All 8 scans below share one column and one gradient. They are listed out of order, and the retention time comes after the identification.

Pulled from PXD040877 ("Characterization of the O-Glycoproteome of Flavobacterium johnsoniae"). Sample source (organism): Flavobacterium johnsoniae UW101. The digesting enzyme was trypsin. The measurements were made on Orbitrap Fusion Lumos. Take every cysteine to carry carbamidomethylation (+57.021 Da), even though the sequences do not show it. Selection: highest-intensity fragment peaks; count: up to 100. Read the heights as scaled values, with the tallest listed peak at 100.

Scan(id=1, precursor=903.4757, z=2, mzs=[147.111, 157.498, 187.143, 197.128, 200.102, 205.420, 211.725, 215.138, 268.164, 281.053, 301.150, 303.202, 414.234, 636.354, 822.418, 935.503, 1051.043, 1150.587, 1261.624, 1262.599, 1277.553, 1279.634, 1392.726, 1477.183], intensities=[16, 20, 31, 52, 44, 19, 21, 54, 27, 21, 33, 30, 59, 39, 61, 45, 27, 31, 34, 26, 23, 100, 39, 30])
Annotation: [(147.111, "y(1)+"), (187.143, "a(2)+"), (197.128, "b(2)-H2O+"), (200.102, "int. AQ"), (215.138, "b(2)+"), (268.164, "b(3)-H2O+"), (301.150, "int. TAQ"), (414.234, "b(4)+"), (636.354, "y(6)+"), (822.418, "y(8)+"), (935.503, "y(9)+"), (1150.587, "y(11)+"), (1261.624, "y(12)-H2O+"), (1262.599, "y(12)-NH3+"), (1279.634, "y(12)+"), (1392.726, "y(13)+")]
Top candidate: ITAQIENTIADSTTSLK
Estimated confidence: almost certain
RT: 39.6 min

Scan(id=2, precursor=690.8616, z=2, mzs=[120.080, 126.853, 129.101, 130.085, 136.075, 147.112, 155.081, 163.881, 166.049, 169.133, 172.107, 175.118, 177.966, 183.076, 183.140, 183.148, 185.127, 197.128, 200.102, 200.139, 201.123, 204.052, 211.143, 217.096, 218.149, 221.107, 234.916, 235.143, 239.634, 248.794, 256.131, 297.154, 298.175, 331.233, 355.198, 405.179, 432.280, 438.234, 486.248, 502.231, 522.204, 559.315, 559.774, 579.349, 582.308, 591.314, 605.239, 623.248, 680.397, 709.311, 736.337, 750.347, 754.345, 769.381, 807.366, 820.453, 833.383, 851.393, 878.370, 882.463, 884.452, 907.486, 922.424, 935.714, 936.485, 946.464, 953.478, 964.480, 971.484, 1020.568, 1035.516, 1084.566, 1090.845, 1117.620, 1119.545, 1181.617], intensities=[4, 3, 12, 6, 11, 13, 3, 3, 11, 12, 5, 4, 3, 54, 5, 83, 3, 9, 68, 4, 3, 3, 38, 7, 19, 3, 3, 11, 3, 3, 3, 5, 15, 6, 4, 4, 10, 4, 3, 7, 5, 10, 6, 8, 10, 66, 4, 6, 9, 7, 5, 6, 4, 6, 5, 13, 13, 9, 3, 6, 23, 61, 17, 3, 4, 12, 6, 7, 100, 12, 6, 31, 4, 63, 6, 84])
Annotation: [(120.080, "immonium F"), (129.101, "y(1)-H2O+"), (130.085, "y(1)-NH3+"), (147.112, "y(1)+"), (172.107, "a(2)+"), (183.076, "b(2)-NH3+"), (183.148, "int. PL-CO"), (185.127, "int. IA"), (200.102, "b(2)+"), (200.139, "y(2)-H2O+"), (201.123, "y(2)-NH3+"), (211.143, "int. PL"), (218.149, "y(2)+"), (297.154, "b(3)+"), (298.175, "int. PLS"), (331.233, "y(3)+"), (355.198, "int. PLSG"), (405.179, "int. LSGM(ox)"), (432.280, "y(4)+"), (486.248, "y(9)++"), (502.231, "int. PLSGM(ox)"), (559.315, "y(11)-CH4SO++"), (579.349, "y(5)+"), (582.308, "y(11)-H2O++"), (591.314, "y(11)++"), (680.397, "y(6)+"), (820.453, "y(8)-CH4SO+"), (884.452, "y(8)+"), (907.486, "y(9)-CH4SO+"), (953.478, "y(9)-H2O+"), (971.484, "y(9)+"), (1020.568, "y(10)-CH4SO+"), (1084.566, "y(10)+"), (1117.620, "y(11)-CH4SO+"), (1181.617, "y(11)+")]
Top candidate: AQPLSGM(ox)TFTIAK
Estimated confidence: almost certain
RT: 34.7 min

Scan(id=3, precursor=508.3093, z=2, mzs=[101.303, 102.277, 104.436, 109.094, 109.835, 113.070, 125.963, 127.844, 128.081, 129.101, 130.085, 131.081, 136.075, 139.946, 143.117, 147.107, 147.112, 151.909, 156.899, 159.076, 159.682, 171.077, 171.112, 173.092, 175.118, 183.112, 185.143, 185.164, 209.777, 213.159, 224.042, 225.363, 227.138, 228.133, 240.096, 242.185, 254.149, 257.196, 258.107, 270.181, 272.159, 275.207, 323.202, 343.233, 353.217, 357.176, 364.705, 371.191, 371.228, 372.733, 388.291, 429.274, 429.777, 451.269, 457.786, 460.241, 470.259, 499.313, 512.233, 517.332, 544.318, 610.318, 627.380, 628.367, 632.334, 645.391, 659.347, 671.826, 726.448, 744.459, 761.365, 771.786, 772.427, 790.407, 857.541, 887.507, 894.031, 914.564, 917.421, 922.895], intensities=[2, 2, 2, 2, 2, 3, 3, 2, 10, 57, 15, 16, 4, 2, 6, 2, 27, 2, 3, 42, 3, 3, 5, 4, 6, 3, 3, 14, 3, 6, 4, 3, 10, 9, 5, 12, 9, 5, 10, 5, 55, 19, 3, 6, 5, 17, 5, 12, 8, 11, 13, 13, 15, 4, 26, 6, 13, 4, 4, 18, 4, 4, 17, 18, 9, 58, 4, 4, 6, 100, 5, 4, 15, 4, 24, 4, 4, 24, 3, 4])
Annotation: [(129.101, "y(1)-H2O+"), (130.085, "y(1)-NH3+"), (131.081, "a(2)+"), (143.117, "int. GL-CO"), (147.112, "y(1)+"), (159.076, "b(2)+"), (171.112, "int. GL"), (185.164, "int. LV-CO"), (213.159, "int. LV"), (228.133, "int. VQ"), (240.096, "int. QE-H2O"), (242.185, "int. LK"), (254.149, "b(3)-H2O+"), (257.196, "y(2)-H2O+"), (258.107, "int. QE"), (270.181, "int. GLV"), (272.159, "b(3)+"), (275.207, "y(2)+"), (323.202, "y(5)++"), (343.233, "a(4)+"), (353.217, "b(4)-H2O+"), (357.176, "int. VQE"), (371.191, "int. QEL"), (371.228, "b(4)+"), (372.733, "y(6)++"), (388.291, "y(3)+"), (429.274, "y(7)++"), (457.786, "y(8)++"), (470.259, "int. LVQE"), (517.332, "y(4)+"), (610.318, "b(6)-H2O+"), (627.380, "y(5)-H2O+"), (628.367, "y(5)-NH3+"), (645.391, "y(5)+"), (726.448, "y(6)-H2O+"), (744.459, "y(6)+"), (857.541, "y(7)+"), (914.564, "y(8)+")]
Top candidate: TGLVQELKK
Estimated confidence: almost certain
RT: 25.2 min

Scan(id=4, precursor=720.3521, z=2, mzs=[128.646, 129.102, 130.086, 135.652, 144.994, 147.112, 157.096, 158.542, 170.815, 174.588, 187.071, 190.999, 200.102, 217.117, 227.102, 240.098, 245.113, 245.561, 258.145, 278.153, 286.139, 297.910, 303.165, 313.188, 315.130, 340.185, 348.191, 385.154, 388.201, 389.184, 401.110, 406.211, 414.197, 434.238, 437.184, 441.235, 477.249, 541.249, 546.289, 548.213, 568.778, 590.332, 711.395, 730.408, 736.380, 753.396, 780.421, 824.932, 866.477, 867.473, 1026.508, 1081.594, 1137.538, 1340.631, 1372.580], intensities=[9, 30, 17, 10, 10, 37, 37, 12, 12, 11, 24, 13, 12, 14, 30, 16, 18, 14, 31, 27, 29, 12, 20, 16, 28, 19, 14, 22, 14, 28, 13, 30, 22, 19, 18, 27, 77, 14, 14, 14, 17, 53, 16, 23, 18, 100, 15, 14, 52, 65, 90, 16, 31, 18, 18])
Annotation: [(129.102, "a(2)+"), (130.086, "y(1)-NH3+"), (147.112, "y(1)+"), (157.096, "b(2)+"), (187.071, "int. GE"), (200.102, "int. AQ"), (258.145, "a(3)+"), (278.153, "y(2)+"), (286.139, "b(3)+"), (313.188, "int. LAQ"), (315.130, "int. GEQ"), (348.191, "int. YLA"), (388.201, "y(3)-H2O+"), (389.184, "y(3)-NH3+"), (406.211, "y(3)+"), (414.197, "b(4)+"), (437.184, "int. CLY"), (477.249, "y(4)+"), (590.332, "y(5)+"), (753.396, "y(6)+"), (866.477, "y(7)+"), (1026.508, "y(8)+"), (1137.538, "y(9)-NH3+"), (1340.631, "y(11)+")]
Top candidate: VGEQCLYLAQMK
Estimated confidence: almost certain
RT: 36.4 min

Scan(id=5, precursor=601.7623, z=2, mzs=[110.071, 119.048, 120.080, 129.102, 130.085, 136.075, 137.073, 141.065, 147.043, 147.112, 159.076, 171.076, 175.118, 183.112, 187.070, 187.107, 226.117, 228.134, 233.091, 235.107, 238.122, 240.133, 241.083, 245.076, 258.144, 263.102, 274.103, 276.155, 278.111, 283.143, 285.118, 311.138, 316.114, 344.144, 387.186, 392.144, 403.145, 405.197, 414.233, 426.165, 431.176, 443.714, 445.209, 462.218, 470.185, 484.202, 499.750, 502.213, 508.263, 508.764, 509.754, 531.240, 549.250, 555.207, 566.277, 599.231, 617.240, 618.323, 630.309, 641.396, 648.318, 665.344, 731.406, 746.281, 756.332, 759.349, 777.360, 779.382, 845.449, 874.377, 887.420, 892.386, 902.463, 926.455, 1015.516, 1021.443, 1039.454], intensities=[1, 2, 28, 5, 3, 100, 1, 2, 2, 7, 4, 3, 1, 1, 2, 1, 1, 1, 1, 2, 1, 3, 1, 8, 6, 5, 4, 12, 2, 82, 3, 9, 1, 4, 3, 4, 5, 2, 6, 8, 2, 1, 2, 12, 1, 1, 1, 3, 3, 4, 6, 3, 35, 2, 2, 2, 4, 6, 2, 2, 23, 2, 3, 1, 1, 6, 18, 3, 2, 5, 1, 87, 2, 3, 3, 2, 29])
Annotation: [(120.080, "immonium F"), (129.102, "y(1)-H2O+"), (130.085, "y(1)-NH3+"), (136.075, "immonium Y"), (147.112, "y(1)+"), (159.076, "int. GE-CO"), (187.070, "int. GE"), (187.107, "int. VS"), (235.107, "int. FD-CO"), (245.076, "int. DE"), (258.144, "y(2)-H2O+"), (263.102, "int. FD"), (274.103, "int. SGE"), (276.155, "y(2)+"), (283.143, "a(2)+"), (311.138, "b(2)+"), (316.114, "int. GEE"), (344.144, "int. DEV"), (387.186, "y(3)-H2O+"), (392.144, "int. FDE"), (403.145, "int. SGEE"), (405.197, "y(3)+"), (426.165, "b(3)+"), (431.176, "int. DEVS"), (462.218, "y(4)+"), (531.240, "y(5)-H2O+"), (549.250, "y(5)+"), (555.207, "b(4)+"), (630.309, "y(6)-H2O+"), (648.318, "y(6)+"), (759.349, "y(7)-H2O+"), (777.360, "y(7)+"), (874.377, "y(8)-H2O+"), (892.386, "y(8)+"), (1021.443, "y(9)-H2O+"), (1039.454, "y(9)+")]
Top candidate: YFDEVSGEEK
Estimated confidence: almost certain
RT: 28.4 min

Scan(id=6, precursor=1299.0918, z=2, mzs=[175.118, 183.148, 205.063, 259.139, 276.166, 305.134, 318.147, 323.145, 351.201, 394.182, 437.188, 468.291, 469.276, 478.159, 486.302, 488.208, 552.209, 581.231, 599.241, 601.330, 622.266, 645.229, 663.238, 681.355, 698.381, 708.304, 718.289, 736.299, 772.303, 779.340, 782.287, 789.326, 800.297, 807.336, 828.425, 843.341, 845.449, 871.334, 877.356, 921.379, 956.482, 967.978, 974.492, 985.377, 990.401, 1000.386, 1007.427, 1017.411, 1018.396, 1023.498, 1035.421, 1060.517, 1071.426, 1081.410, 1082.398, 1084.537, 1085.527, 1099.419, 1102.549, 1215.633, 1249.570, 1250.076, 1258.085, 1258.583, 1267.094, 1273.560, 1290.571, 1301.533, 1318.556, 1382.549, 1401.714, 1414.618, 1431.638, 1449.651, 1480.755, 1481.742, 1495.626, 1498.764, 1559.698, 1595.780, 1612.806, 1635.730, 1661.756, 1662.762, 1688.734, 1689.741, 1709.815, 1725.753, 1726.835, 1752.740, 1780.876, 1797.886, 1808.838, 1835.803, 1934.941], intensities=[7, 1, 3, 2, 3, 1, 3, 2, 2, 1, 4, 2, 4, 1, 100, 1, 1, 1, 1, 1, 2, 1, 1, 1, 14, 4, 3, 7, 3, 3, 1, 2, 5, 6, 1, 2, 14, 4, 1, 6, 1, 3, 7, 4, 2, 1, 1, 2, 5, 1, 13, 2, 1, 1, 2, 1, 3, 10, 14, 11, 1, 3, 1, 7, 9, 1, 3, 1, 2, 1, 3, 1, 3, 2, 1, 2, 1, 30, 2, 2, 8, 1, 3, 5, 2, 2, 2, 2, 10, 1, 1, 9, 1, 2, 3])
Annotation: [(175.118, "y(1)+"), (205.063, "int. GM(ox)"), (259.139, "y(2)-NH3+"), (276.166, "y(2)+"), (323.145, "int. GQH"), (394.182, "int. GQHA"), (437.188, "int. HANN"), (468.291, "y(4)-H2O+"), (469.276, "y(4)-NH3+"), (478.159, "b(5)+"), (486.302, "y(4)+"), (599.241, "b(7)-CH4SO+"), (601.330, "y(5)+"), (645.229, "b(7)-H2O+"), (663.238, "b(7)+"), (681.355, "y(6)-NH3+"), (698.381, "y(6)+"), (736.299, "b(8)-CH4SO+"), (772.303, "a(8)+"), (782.287, "b(8)-H2O+"), (800.297, "b(8)+"), (807.336, "b(9)-CH4SO+"), (828.425, "y(7)-NH3+"), (843.341, "a(9)+"), (845.449, "y(7)+"), (871.334, "b(9)+"), (921.379, "b(10)-CH4SO+"), (956.482, "y(8)-H2O+"), (967.978, "y(16)++"), (974.492, "y(8)+"), (985.377, "b(10)+"), (1023.498, "y(17)-NH3++"), (1035.421, "b(11)-CH4SO+"), (1060.517, "y(18)++"), (1071.426, "a(11)+"), (1081.410, "b(11)-H2O+"), (1082.398, "b(11)-NH3+"), (1084.537, "y(9)-H2O+"), (1085.527, "y(9)-NH3+"), (1099.419, "b(11)+"), (1102.549, "y(9)+"), (1215.633, "y(10)+"), (1267.094, "precursor-CH4SO++"), (1290.571, "precursor-NH3++"), (1318.556, "b(13)-CH4SO+"), (1382.549, "b(13)+"), (1401.714, "y(11)+"), (1431.638, "b(14)-CH4SO+"), (1480.755, "y(12)-H2O+"), (1481.742, "y(12)-NH3+"), (1495.626, "b(14)+"), (1498.764, "y(12)+"), (1559.698, "b(15)-CH4SO+"), (1595.780, "y(13)-NH3+"), (1612.806, "y(13)+"), (1688.734, "b(16)-CH4SO+"), (1689.741, "b(16)-CH4SO+ M+1"), (1709.815, "y(14)-NH3+"), (1726.835, "y(14)+"), (1752.740, "b(16)+"), (1780.876, "y(15)-NH3+"), (1797.886, "y(15)+"), (1835.803, "b(17)-CH4SO+"), (1934.941, "y(16)+")]
Top candidate: TGM(ox)GDGQHANNPWLQEFPDPITR
Estimated confidence: almost certain
RT: 42.7 min

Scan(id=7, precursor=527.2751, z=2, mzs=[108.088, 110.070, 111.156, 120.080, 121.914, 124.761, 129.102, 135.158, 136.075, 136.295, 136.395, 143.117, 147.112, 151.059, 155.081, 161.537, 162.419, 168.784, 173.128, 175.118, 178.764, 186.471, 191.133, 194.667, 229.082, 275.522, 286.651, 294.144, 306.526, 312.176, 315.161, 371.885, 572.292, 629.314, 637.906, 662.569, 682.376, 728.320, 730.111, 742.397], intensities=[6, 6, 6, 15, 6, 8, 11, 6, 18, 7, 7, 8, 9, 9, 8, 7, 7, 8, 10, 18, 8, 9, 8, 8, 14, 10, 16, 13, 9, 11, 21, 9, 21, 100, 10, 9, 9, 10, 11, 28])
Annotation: [(110.070, "immonium H"), (136.075, "immonium Y"), (155.081, "int. GP"), (175.118, "y(1)+"), (286.651, "y(4)++"), (294.144, "b(3)-H2O+"), (312.176, "y(2)+"), (315.161, "y(5)++"), (572.292, "y(4)+"), (629.314, "y(5)+"), (742.397, "y(6)+")]
Top candidate: (pyro)-QSILGPYHR
Estimated confidence: almost certain
RT: 34.8 min

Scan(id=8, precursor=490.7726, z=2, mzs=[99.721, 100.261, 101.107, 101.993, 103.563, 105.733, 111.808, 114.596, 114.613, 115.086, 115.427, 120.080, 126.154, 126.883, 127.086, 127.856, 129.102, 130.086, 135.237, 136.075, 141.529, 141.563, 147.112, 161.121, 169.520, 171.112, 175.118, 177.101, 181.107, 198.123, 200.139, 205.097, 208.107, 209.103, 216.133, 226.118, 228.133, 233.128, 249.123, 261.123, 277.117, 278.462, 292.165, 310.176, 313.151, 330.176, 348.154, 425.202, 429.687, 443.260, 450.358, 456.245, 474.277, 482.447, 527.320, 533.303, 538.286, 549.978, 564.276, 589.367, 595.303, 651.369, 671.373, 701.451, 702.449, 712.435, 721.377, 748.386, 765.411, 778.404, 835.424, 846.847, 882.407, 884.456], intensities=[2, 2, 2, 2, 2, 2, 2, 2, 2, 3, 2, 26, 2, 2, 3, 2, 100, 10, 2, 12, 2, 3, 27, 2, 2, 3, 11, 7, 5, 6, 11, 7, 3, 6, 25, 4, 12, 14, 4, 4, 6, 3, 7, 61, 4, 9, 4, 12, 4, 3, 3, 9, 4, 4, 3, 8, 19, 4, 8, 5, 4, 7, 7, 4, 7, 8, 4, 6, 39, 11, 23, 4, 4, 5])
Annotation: [(101.107, "immonium K"), (129.102, "y(1)-H2O+"), (130.086, "y(1)-NH3+"), (136.075, "immonium Y"), (147.112, "y(1)+"), (198.123, "b(2)-H2O+"), (216.133, "b(2)+"), (292.165, "y(2)-H2O+"), (310.176, "y(2)+"), (313.151, "b(3)-NH3+"), (330.176, "b(3)+"), (425.202, "y(3)+"), (443.260, "b(4)+"), (456.245, "int. NILD"), (538.286, "y(4)+"), (651.369, "y(5)+"), (671.373, "b(6)+"), (748.386, "y(6)-NH3+"), (765.411, "y(6)+")]
Top candidate: SKNILDYK
Estimated confidence: almost certain
RT: 25.5 min